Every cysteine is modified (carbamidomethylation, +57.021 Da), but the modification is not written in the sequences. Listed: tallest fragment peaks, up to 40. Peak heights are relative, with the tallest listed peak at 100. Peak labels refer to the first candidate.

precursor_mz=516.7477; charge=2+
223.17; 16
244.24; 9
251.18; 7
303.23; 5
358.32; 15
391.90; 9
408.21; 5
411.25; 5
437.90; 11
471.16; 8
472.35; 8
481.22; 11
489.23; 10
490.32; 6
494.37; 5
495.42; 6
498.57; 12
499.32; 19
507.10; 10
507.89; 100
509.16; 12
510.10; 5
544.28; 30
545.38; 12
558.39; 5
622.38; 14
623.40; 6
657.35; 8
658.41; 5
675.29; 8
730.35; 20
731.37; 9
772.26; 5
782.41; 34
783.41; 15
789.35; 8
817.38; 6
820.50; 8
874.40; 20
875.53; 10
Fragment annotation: 507.89 -> prec-H2O^2 | 544.28 -> y4 | 874.40 -> y7 | 730.35 -> y5 | 358.32 -> y3 | 545.38 -> y4 iso1 | 481.22 -> y8^2 | 437.90 -> y7^2 | 489.23 -> b5 | 875.53 -> y7 iso1 | 731.37 -> y5 iso1 | 244.24 -> y2 | 657.35 -> b6-H2O | 471.16 -> b5-H2O | 789.35 -> b7 | 675.29 -> b6 | 817.38 -> y6 | 772.26 -> b7-NH3 | 303.23 -> b4
Best candidate: ASGSWWNPK
Match probability: 99%
Not ruled out: none close
Modified residues: none; Molecular formula: C48H65N13O13; Precursor error: -1.6 ppm; Share of listed intensity explained: 59%; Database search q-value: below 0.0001; Order not fixed by the main ion series: P8-K9

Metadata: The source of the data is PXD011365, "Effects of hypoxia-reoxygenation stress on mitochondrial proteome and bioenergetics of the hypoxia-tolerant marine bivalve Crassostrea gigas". This sample is of Magallana gigas origin. Sample details: material: gill mitochondria; extract: phosphoprotein-enriched mitochondrial proteins. Digestion of the proteins employed trypsin. Low-resolution MS/MS; allow 0.5 m/z on fragment masses.